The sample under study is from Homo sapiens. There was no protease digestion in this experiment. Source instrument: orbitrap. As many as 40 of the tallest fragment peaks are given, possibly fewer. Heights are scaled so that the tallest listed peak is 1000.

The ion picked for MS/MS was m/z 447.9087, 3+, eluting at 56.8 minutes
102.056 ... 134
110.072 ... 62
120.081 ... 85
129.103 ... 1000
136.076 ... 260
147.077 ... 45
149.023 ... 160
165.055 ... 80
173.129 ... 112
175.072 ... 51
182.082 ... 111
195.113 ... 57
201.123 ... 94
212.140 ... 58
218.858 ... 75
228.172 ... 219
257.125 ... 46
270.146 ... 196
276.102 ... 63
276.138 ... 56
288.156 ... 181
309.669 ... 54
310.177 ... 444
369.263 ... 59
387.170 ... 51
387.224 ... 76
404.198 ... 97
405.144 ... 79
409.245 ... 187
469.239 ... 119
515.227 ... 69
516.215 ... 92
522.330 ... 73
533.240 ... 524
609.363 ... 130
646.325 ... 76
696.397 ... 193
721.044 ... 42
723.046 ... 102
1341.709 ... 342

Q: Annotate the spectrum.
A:
- b4, 533.240
- y2, 310.177
- prec, 1341.709
- imm(Y), 136.076
- internal VK, 228.172
- internal ISS-H2O, 270.146
- y6, 696.397
- y3, 409.245
- internal ISS, 288.156
- imm(E), 102.056
- y5, 609.363
- b4-CH4SO, 469.239
- internal IS-CO, 173.129
- y1, 182.082
- b3, 404.198
- internal IS, 201.123
- b4-NH3, 516.215
- internal M[Oxidation]QE, 405.144
- b5, 646.325
- internal SSLV, 387.224
- y4, 522.330
- b4-H2O, 515.227
- internal M[Oxidation]Q, 276.102
- b2-CH4SO, 212.140
- b2, 276.138
- internal SS, 175.072
- b3-NH3, 387.170
- y2-NH3²⁺, 147.077

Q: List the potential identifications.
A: KM[Oxidation]QEISSLVKY
ID confidence: firm

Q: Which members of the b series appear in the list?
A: b2, b3, b4 and b5.

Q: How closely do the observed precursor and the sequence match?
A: Calculated m/z 447.9076 implies an error of +2.4 ppm.

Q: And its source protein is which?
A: Serine-protein kinase ATM (ATM, Q13315), residues 93 to 103.